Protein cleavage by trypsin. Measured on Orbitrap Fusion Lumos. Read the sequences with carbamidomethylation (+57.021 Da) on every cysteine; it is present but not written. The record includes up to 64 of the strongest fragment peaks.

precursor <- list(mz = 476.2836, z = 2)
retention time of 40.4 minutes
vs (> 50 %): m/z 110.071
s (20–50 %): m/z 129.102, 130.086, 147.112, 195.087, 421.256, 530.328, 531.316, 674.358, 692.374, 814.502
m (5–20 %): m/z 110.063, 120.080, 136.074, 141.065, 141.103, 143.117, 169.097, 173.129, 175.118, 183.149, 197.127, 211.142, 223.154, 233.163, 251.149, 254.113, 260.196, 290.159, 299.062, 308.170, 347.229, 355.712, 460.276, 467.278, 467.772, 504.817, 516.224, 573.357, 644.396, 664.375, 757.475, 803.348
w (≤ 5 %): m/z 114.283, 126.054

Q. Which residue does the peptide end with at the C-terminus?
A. K (lysine).

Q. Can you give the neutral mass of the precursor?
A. 950.553 Da, obtained as 2 × (m/z − 1.00728).

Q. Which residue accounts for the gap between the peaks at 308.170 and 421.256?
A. The separation is 113.086, consistent with leucine or isoleucine (L/I) at residue mass 113.084.

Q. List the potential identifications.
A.
1) HGLLPSSLK: secure, 99%

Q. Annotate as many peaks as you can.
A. 110.071 Imm-H; 814.502 y8; 147.112 y1; 195.087 b2; 531.316 y5; 421.256 b4; 129.102 y1-H2O; 130.086 y1-NH3; 692.374 b7; 674.358 b7-H2O; 467.772 precursor-NH3++; 308.170 b3; 644.396 y6; 260.196 y2; 467.278 precursor-H2O++; 347.229 y3; 290.159 b3-H2O; 757.475 y7; 183.149 int LP-CO; 664.375 a7; 211.142 int LP

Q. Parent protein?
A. Solute carrier family 15 member 4 (SLC15A4, Q8N697), residues 395 to 403.